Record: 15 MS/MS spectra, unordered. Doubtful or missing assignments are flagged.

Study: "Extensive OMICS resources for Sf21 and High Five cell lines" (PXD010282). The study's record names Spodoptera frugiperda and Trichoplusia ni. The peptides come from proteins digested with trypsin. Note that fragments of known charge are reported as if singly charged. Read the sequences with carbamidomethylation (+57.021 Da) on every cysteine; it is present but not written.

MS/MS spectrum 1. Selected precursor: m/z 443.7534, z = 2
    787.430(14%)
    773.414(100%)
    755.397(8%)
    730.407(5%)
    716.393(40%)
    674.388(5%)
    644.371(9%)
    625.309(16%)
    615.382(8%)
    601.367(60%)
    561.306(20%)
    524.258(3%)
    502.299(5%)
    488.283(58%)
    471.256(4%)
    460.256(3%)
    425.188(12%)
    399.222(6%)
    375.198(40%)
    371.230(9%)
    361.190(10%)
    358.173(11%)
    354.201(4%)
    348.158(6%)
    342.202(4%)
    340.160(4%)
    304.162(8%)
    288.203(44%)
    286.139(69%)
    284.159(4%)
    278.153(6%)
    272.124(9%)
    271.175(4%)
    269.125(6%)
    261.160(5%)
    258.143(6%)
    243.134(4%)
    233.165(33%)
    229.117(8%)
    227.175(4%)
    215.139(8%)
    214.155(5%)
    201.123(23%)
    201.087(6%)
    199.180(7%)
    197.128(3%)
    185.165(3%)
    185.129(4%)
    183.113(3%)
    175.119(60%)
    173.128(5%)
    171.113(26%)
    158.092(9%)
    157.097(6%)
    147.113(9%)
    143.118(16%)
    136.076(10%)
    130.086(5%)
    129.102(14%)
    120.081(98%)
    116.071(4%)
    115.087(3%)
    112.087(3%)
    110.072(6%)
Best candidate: IGDIIAER - medium; LGDLLAER - very low
Fragment matches, taking the likeliest candidate:
* 773.414 = y7+
* 286.139 = b3+
* 175.119 = y1+
* 601.367 = y5+
* 488.283 = y4+
* 375.198 = y3+
* 716.393 = y6+
* 171.113 = b2+
* 201.123 = internal DI-CO
* 143.118 = a2+
* 358.173 = y3-NH3+
* 158.092 = y1-NH3+
* 371.230 = a4+
* 229.117 = internal DI
* 304.162 = y2+
* 199.180 = internal II-CO
* 201.087 = internal AE
* 399.222 = b4+
* 258.143 = a3+
* 185.129 = internal IA
* 471.256 = y4-NH3+
* 227.175 = internal II
* 342.202 = internal DII
* 112.087 = imm(R-NH3)

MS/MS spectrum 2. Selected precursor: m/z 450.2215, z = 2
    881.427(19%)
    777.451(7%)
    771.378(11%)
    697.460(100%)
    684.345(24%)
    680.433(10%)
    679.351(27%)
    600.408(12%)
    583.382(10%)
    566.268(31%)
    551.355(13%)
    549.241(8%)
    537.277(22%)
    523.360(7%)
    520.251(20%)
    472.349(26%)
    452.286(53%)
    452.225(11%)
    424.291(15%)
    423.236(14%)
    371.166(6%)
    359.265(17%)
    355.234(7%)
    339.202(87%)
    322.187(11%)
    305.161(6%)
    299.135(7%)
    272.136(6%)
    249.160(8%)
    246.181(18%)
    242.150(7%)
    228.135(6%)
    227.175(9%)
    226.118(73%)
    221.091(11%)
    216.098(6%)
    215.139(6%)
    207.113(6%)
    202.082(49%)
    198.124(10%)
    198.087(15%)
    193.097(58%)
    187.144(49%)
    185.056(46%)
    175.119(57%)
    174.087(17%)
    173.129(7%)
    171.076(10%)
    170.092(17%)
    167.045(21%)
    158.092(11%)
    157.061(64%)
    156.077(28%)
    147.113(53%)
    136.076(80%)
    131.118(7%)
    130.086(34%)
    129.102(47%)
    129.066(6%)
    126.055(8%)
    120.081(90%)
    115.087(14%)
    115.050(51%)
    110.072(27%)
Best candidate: QSFNTFR - high
Bond coverage: 6 of 6; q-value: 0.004
Fragment matches:
* 120.081 = imm(F)
* 175.119 = y1+
* 684.345 = y5+
* 537.277 = y4+
* 520.251 = y4-NH3+
* 198.087 = b2-H2O+
* 423.236 = y3+
* 322.187 = y2+
* 158.092 = y1-NH3+
* 771.378 = y6+
* 216.098 = b2+
* 305.161 = y2-NH3+

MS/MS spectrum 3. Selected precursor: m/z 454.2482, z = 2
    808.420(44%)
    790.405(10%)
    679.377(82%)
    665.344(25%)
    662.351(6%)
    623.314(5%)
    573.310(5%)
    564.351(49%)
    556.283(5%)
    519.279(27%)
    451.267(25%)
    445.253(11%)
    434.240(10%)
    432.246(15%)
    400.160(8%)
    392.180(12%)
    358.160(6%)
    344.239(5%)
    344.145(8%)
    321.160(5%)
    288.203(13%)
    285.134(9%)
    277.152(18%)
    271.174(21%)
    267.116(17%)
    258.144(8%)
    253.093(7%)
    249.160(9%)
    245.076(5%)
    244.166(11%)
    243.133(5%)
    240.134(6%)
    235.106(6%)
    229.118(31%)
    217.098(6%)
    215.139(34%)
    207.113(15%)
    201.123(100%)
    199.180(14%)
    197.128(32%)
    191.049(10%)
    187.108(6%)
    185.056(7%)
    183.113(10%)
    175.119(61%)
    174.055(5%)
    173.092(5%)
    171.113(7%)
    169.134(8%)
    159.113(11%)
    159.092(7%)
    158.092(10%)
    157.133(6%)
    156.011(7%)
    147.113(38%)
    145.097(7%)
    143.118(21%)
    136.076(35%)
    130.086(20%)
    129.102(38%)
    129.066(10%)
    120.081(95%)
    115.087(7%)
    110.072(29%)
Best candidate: VEDIYLR - fairly high
Bond coverage: 6 of 6; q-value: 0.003
Fragment matches:
* 201.123 = a2+
* 679.377 = y5+
* 175.119 = y1+
* 564.351 = y4+
* 808.420 = y6+
* 136.076 = imm(Y)
* 229.118 = b2+
* 451.267 = y3+
* 271.174 = y2-NH3+
* 288.203 = y2+
* 392.180 = internal DIY
* 158.092 = y1-NH3+
* 434.240 = y3-NH3+
* 790.405 = y6-H2O+
* 344.145 = b3+
* 662.351 = y5-NH3+
* 358.160 = internal EDI
* 245.076 = internal ED

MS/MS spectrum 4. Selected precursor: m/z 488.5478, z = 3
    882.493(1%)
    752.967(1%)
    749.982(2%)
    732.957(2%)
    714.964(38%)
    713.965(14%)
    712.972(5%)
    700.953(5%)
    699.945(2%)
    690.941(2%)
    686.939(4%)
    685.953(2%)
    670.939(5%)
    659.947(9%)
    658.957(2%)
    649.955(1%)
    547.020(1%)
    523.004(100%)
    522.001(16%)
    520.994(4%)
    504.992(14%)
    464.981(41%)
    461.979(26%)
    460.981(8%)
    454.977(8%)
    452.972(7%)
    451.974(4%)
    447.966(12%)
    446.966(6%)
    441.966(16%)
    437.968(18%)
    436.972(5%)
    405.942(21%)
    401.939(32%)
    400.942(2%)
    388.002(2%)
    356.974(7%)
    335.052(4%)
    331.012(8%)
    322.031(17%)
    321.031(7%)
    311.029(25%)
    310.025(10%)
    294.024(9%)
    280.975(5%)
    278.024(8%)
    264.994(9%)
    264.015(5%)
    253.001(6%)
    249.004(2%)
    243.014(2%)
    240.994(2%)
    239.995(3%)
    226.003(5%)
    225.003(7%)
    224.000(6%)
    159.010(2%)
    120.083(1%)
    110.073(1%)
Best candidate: none found

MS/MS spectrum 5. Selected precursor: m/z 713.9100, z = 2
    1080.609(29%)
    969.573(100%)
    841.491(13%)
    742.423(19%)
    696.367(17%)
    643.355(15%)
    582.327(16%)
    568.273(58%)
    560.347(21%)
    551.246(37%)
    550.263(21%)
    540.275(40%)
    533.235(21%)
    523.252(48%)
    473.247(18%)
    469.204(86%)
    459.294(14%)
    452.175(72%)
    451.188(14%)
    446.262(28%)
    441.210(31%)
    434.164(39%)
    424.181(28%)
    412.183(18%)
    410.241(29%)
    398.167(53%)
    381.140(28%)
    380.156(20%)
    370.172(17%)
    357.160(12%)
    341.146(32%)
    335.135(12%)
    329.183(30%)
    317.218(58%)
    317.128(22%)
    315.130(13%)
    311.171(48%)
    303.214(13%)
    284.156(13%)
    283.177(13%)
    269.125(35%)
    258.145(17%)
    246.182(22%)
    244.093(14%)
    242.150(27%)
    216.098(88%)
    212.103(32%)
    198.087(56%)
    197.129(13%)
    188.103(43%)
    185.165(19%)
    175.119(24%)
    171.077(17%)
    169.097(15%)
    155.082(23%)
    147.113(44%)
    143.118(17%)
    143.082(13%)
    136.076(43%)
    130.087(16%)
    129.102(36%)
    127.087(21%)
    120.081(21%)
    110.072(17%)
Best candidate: none found

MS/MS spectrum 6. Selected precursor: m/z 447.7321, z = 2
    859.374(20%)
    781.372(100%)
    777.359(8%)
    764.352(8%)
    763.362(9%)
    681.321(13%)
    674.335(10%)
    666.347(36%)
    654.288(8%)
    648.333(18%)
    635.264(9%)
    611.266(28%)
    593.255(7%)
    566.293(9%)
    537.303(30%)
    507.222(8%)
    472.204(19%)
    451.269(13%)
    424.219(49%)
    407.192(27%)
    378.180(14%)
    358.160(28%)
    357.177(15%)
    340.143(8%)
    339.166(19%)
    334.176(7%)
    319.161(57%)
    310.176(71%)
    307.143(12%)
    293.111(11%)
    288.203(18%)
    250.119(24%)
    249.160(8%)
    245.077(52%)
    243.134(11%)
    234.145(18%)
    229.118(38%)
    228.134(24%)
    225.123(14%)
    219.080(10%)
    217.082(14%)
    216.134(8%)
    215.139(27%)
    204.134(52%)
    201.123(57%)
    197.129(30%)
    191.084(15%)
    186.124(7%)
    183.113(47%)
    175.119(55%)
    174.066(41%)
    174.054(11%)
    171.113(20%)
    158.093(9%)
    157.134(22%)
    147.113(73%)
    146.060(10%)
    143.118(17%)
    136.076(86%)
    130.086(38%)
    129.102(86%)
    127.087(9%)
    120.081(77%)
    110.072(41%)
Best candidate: LDELNYK - high
Bond coverage: 6 of 6; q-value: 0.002
Fragment matches:
* 781.372 = y6+
* 136.076 = imm(Y)
* 129.102 = y1-H2O+
* 147.113 = y1+
* 310.176 = y2+
* 201.123 = a2+
* 424.219 = y3+
* 130.086 = y1-NH3+
* 229.118 = b2+
* 666.347 = y5+
* 537.303 = y4+
* 358.160 = b3+
* 407.192 = y3-NH3+
* 339.166 = internal ELN-H2O
* 472.204 = internal DELN
* 648.333 = y5-H2O+
* 357.177 = internal ELN
* 763.362 = y6-H2O+
* 764.352 = y6-NH3+

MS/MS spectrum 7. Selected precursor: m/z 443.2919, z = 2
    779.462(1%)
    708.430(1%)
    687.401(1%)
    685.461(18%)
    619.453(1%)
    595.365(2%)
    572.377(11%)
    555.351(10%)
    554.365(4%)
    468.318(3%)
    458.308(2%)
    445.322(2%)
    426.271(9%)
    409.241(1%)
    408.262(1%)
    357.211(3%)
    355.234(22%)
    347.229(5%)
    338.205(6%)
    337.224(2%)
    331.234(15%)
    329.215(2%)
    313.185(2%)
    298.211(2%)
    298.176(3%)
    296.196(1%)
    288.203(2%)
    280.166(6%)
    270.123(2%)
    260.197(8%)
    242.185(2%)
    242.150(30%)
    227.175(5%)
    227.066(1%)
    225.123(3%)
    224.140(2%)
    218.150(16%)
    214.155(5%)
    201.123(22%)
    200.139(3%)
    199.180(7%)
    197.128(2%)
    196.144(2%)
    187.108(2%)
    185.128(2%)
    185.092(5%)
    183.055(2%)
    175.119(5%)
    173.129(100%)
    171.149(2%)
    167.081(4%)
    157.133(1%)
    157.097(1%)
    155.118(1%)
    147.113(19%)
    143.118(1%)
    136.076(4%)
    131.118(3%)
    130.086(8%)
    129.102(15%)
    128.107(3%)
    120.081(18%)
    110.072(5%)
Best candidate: no peptide assigned

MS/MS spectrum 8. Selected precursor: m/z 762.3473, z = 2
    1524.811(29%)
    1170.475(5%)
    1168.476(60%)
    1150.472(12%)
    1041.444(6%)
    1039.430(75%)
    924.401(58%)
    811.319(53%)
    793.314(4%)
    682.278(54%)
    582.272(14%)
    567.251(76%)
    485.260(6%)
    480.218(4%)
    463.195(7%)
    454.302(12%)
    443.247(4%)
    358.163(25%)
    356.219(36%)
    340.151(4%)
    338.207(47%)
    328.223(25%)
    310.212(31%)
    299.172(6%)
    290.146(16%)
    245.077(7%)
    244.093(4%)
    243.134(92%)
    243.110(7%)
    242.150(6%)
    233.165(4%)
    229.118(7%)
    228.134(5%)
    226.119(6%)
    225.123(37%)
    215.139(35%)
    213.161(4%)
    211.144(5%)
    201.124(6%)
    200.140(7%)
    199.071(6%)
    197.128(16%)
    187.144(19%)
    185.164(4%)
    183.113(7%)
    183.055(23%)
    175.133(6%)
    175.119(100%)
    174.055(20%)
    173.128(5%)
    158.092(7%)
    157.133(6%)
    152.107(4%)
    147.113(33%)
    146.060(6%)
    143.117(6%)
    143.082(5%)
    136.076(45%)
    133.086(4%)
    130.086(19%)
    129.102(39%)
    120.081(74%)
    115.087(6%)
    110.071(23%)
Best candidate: unknown

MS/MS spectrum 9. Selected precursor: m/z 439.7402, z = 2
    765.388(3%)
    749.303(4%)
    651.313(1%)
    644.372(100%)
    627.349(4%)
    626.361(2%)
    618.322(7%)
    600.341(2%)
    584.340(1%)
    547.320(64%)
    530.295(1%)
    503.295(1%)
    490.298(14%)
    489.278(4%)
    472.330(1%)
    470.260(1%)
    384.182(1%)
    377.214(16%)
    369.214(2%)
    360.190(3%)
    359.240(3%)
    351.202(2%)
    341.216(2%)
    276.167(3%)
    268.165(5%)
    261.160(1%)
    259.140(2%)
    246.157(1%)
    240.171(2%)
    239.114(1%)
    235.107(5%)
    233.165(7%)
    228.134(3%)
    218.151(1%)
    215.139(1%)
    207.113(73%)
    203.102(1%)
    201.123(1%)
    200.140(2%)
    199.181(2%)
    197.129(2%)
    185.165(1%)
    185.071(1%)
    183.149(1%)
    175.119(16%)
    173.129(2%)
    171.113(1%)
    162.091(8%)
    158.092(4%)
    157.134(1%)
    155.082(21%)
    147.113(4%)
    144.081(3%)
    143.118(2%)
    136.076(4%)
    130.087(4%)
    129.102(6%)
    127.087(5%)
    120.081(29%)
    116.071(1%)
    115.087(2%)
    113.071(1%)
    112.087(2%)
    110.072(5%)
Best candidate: SFPGITTR - fairly high
Bond coverage: 6 of 7; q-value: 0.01
Fragment matches:
* 644.372 = y6+
* 207.113 = a2+
* 547.320 = y5+
* 120.081 = imm(F)
* 155.082 = internal PG
* 175.119 = y1+
* 377.214 = y3+
* 490.298 = y4+
* 127.087 = internal PG-CO
* 268.165 = internal PGI
* 235.107 = b2+
* 627.349 = y6-NH3+
* 158.092 = y1-NH3+
* 276.167 = y2+
* 360.190 = y3-NH3+
* 143.118 = internal GI-CO
* 626.361 = y6-H2O+
* 259.140 = y2-NH3+
* 197.129 = internal IT-H2O
* 112.087 = imm(R-NH3)
* 369.214 = internal PGIT
* 203.102 = internal TT
* 171.113 = internal GI
* 470.260 = internal PGITT
* 215.139 = internal IT
* 530.295 = y5-NH3+

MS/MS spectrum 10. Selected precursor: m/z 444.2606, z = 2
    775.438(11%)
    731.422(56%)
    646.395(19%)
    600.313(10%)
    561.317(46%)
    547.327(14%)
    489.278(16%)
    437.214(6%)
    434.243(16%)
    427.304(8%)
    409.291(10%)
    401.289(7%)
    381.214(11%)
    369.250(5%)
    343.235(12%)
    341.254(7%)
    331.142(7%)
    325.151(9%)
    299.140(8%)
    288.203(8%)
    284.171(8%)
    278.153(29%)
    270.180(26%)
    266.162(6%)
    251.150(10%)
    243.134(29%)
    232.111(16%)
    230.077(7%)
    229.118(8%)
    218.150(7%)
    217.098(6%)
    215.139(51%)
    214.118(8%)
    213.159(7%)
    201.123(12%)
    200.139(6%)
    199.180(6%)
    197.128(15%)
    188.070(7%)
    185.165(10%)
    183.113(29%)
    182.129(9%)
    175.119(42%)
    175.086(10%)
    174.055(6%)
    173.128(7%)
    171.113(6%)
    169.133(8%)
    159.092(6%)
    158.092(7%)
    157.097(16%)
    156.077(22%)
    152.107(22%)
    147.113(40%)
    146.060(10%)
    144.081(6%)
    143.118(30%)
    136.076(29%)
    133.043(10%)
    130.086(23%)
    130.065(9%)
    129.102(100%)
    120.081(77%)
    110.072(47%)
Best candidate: GVGICLLR - fairly high
Bond coverage: 6 of 7; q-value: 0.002
Fragment matches:
* 129.102 = a2+
* 731.422 = y6+
* 561.317 = y4+
* 175.119 = y1+
* 270.180 = internal VGI
* 157.097 = b2+
* 133.043 = imm(C(cam))
* 600.313 = b6+
* 214.118 = b3+
* 288.203 = y2+
* 331.142 = internal GIC
* 401.289 = y3+
* 158.092 = y1-NH3+

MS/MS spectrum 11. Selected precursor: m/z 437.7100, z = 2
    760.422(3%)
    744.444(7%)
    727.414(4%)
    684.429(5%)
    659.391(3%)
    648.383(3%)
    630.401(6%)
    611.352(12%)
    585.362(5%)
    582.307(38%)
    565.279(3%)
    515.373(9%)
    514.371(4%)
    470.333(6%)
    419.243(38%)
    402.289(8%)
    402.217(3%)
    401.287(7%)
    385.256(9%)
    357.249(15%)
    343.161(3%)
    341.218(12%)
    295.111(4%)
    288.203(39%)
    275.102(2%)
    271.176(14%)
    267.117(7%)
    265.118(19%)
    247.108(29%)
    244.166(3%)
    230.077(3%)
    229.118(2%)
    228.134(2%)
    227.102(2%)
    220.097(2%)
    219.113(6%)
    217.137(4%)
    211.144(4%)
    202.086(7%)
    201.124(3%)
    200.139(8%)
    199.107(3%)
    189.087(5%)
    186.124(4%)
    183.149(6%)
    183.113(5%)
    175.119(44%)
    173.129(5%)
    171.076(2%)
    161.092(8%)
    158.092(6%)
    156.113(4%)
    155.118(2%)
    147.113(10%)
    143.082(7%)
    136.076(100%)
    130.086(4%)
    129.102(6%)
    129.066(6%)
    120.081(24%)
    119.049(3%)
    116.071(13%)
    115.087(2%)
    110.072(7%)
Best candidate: none found

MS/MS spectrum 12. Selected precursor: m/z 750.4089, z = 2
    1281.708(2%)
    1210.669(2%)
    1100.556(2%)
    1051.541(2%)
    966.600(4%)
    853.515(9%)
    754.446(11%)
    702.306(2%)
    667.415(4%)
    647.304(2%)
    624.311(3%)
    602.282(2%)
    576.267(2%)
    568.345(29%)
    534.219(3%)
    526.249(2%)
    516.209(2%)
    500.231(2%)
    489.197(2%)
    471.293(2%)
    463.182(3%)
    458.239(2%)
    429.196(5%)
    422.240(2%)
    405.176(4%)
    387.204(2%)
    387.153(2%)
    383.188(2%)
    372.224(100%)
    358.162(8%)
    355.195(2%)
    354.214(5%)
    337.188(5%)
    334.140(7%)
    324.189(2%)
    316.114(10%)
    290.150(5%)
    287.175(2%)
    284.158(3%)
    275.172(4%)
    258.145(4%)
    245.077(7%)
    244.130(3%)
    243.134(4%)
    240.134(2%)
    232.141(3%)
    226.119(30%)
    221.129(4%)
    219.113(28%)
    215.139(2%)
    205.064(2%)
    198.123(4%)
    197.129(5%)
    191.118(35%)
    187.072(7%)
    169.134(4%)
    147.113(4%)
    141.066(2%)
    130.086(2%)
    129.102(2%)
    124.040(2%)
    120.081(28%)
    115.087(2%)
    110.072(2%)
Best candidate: AFADELVSVPVPQK - high
Bond coverage: 12 of 13; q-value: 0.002
Fragment matches:
* 372.224 = y3+
* 191.118 = a2+
* 226.119 = internal PQ
* 568.345 = y5+
* 219.113 = b2+
* 120.081 = imm(F)
* 754.446 = y7+
* 316.114 = internal ADE
* 853.515 = y8+
* 358.162 = internal DEL
* 245.077 = internal DE
* 334.140 = internal FAD
* 187.072 = internal AD
* 429.196 = internal ADEL
* 197.129 = internal VP
* 290.150 = b3+
* 354.214 = y3-H2O+
* 405.176 = b4+
* 275.172 = y2+
* 258.145 = y2-NH3+
* 147.113 = y1+
* 243.134 = internal EL
* 667.415 = y6+
* 966.600 = y9+
* 169.134 = internal VP-CO
* 198.123 = internal PQ-CO
* 534.219 = b5+
* 463.182 = internal FADE
* 284.158 = internal SVP
* 647.304 = b6+
* 130.086 = y1-NH3+
* 129.102 = y1-H2O+
* 355.195 = y3-NH3+
* 1210.669 = y11+
* 471.293 = y4+
* 422.240 = internal PVPQ
* 1281.708 = y12+
* 215.139 = internal EL-CO
* 516.209 = b5-H2O+

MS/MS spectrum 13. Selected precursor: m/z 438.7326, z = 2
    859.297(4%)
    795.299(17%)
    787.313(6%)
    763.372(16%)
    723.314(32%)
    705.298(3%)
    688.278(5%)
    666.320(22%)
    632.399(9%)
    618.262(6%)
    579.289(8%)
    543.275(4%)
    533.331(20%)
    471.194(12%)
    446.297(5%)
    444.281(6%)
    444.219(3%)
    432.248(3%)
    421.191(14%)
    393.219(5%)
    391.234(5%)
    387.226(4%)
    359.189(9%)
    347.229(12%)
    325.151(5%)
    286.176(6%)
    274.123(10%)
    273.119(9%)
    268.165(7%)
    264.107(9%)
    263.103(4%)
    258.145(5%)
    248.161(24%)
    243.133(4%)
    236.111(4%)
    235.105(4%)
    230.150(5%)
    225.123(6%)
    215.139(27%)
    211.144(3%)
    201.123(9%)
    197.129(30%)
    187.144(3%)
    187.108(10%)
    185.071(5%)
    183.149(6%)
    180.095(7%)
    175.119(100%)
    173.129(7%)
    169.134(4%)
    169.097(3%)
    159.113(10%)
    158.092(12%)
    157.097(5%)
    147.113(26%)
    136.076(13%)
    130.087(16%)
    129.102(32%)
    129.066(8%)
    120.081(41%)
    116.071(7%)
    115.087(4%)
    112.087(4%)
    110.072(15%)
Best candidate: LPSGEFAR - fairly high
Bond coverage: 4 of 7; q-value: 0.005
Fragment matches:
* 175.119 = y1+
* 120.081 = imm(F)
* 666.320 = y6+
* 763.372 = y7+
* 158.092 = y1-NH3+
* 579.289 = y5+
* 183.149 = a2+
* 325.151 = y6-NH3++
* 112.087 = imm(R-NH3)
* 211.144 = b2+

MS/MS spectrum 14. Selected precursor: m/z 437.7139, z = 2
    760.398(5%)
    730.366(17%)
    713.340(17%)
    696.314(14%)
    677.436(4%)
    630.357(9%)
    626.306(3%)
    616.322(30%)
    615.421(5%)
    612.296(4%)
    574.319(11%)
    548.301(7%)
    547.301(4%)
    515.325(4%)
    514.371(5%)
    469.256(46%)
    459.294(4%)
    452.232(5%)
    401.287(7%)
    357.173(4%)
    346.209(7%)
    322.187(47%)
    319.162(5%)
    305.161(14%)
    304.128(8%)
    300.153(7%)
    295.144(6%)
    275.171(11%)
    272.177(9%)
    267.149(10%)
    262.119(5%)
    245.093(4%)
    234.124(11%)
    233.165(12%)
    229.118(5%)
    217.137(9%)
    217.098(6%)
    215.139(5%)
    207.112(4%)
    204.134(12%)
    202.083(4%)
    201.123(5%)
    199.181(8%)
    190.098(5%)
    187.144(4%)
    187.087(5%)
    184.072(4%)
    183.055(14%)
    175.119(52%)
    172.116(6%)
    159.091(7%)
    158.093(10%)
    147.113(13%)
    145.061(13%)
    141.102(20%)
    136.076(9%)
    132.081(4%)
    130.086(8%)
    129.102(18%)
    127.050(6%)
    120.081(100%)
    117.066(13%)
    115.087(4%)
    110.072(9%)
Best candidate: GSNFFFR - fairly high
Bond coverage: 5 of 6; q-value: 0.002
Fragment matches:
* 120.081 = imm(F)
* 175.119 = y1+
* 322.187 = y2+
* 469.256 = y3+
* 616.322 = y4+
* 730.366 = y5+
* 713.340 = y5-NH3+
* 305.161 = y2-NH3+
* 117.066 = a2+
* 145.061 = b2+
* 234.124 = internal NF-CO
* 267.149 = internal FF-CO
* 158.093 = y1-NH3+
* 300.153 = y4-NH3++
* 295.144 = internal FF
* 127.050 = b2-H2O+
* 262.119 = internal NF
* 452.232 = y3-NH3+
* 357.173 = y5-NH3++
* 184.072 = internal SN-H2O
* 202.083 = internal SN

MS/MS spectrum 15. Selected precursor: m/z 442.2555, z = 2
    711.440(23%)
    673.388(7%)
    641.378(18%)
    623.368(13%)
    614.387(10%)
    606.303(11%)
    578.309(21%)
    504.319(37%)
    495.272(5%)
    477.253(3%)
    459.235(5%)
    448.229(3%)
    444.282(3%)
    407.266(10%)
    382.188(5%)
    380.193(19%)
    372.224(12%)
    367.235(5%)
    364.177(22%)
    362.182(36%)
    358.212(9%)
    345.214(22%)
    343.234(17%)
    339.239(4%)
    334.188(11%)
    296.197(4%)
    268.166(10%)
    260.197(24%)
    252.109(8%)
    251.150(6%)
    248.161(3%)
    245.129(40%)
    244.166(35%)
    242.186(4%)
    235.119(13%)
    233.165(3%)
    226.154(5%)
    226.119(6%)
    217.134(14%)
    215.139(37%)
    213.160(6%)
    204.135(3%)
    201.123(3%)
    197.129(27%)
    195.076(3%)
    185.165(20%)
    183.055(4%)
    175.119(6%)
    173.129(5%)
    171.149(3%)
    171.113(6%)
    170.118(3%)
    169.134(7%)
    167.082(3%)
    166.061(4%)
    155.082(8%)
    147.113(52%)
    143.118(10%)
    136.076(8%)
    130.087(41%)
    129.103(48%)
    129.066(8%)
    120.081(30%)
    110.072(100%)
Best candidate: ELHPFLK - medium; EIHPFIK - very low
Fragment matches, taking the likeliest candidate:
* 110.072 = imm(H)
* 147.113 = y1+
* 129.103 = y1-H2O+
* 130.087 = y1-NH3+
* 245.129 = internal PF
* 215.139 = a2+
* 504.319 = y4+
* 362.182 = b3-H2O+
* 120.081 = imm(F)
* 260.197 = y2+
* 380.193 = b3+
* 641.378 = y5+
* 217.134 = internal PF-CO
* 235.119 = internal HP
* 606.303 = b5-H2O+
* 407.266 = y3+
* 358.212 = internal PFL
* 251.150 = internal LH
* 495.272 = internal LHPF
* 382.188 = internal HPF
* 459.235 = b4-H2O+
* 242.186 = y2-H2O+